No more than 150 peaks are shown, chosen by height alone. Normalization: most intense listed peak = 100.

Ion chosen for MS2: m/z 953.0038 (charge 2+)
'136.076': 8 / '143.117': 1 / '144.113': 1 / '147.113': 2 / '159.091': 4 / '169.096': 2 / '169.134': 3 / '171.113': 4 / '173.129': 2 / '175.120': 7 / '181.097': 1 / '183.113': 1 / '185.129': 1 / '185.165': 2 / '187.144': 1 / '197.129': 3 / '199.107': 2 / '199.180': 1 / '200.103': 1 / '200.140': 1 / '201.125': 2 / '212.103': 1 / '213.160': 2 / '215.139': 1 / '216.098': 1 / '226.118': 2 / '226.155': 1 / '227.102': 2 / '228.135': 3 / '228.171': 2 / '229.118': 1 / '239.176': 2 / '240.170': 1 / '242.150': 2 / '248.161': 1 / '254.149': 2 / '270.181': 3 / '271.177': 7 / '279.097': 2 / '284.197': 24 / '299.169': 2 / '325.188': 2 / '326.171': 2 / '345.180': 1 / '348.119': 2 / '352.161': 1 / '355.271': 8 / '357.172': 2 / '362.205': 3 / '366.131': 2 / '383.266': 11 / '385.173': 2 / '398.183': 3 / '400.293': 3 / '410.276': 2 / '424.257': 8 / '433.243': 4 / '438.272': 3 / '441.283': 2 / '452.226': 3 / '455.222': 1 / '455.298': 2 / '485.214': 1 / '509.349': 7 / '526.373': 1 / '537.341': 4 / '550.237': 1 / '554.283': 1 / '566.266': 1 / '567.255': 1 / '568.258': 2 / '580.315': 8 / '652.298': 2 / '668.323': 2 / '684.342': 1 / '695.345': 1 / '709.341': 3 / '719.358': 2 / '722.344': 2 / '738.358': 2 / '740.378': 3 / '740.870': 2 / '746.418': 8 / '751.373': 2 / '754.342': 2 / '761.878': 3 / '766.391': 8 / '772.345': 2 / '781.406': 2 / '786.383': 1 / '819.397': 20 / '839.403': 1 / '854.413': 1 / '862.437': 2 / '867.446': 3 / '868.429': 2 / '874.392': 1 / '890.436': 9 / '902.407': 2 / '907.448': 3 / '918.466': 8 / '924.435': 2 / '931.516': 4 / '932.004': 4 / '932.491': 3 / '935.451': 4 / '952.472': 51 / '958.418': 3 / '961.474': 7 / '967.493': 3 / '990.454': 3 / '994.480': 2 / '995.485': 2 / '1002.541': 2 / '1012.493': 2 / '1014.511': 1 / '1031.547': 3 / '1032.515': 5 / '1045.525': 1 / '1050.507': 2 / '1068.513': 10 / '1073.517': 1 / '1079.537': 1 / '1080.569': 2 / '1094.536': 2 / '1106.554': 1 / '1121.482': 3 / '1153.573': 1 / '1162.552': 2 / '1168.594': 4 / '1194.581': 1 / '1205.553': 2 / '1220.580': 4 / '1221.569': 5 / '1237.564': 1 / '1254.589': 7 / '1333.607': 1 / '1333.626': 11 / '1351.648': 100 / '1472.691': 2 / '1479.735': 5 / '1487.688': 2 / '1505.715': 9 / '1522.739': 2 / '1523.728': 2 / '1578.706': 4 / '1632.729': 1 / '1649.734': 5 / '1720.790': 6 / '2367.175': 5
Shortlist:
* LGIVK(carb)PWNSTWFANTK (confidence 0.90)
Modifications: carbamylation on K5
Mass error: -0.7 ppm
Matched intensity: 42%
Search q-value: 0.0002
From protein: Small ribosomal subunit protein uS3 (rpsC, A0A094XDK4)
Residues: 12-27
Protein's organism: Enterobacter cloacae
Ions assigned:
a2: 143.117
y1: 147.113
imm W: 159.091
b2: 171.113
IV-CO internal: 185.165
IV internal: 213.160
NT internal: 216.098
y2: 248.161
GIV internal: 270.181
VK(carb) internal: 271.177
b3: 284.197
y3-NH3: 345.180
a4: 355.271
y3: 362.205
b4: 383.266
PWN internal: 398.183
y4: 433.243
GIVK(carb) internal: 441.283
PWNS internal: 485.214
b5-NH3: 537.341
y5: 580.315
y12^2+: 761.878
y6: 766.391
PWNSTW internal: 772.345
y7: 867.446
y9-H2O: 1050.507
y9: 1068.513
y10-NH3: 1237.564
y10: 1254.589
y11-H2O: 1333.626
y11: 1351.648
y12-NH3: 1505.715
y12: 1522.739
y12 13C: 1523.728

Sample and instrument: The sample was taken from Enterobacter cloacae. Conditions of this sample: strain: ATCC 23355; material: cell lysate; extract: streptavidin enrichment of click-labelled proteins. Proteolytic enzyme: trypsin. The spectra were recorded on Q Exactive Plus. Note that fragments of known charge are reported as if singly charged.